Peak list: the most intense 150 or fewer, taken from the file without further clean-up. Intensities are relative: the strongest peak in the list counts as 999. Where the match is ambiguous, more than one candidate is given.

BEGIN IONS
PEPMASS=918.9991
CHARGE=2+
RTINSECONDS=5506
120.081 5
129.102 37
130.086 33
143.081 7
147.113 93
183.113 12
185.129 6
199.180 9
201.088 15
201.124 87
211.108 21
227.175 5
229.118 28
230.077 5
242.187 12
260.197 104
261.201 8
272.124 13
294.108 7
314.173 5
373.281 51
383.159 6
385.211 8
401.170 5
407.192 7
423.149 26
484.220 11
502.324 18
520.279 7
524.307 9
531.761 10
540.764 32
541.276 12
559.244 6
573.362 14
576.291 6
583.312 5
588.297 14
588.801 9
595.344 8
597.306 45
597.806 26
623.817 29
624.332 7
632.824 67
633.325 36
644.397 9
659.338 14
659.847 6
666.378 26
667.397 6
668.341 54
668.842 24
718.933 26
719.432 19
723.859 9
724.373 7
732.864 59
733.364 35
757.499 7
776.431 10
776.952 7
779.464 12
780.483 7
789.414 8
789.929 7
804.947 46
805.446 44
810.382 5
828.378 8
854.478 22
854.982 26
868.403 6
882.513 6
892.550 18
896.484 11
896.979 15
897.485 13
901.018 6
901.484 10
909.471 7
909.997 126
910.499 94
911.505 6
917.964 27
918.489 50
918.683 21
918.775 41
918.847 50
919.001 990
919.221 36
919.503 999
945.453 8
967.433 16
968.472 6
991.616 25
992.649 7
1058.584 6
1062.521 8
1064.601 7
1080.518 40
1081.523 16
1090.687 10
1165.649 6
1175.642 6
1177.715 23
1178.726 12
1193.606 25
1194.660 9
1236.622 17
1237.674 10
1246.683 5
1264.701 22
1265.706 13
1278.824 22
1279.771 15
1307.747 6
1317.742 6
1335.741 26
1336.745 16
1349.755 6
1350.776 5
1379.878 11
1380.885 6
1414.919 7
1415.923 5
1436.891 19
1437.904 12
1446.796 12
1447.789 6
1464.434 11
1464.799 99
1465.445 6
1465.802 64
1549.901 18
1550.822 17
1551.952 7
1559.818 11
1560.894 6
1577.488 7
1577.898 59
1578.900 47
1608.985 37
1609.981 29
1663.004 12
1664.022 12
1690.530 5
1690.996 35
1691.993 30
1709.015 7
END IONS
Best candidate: no reliable match
Neutral mass: 1835.984 Da

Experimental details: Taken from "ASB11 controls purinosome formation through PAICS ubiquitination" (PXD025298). Derived from Homo sapiens. Conditions of this sample: material: kidney cells; treatment: proteasome inhibitor MG132; dose: 1 mM; time: 16 hours; medium: SILAC DMEM with 10% dialyzed fetal bovine serum; extract: K-ε-GG ubiquitin remnant peptide enrichment; method: SILAC (heavy Arg10/Lys6 vs light), Orbitrap Elite; silac mix: ASB11 overexpression (heavy) vs empty vector (light). The proteins underwent trypsin digestion. Fragmentation = HCD.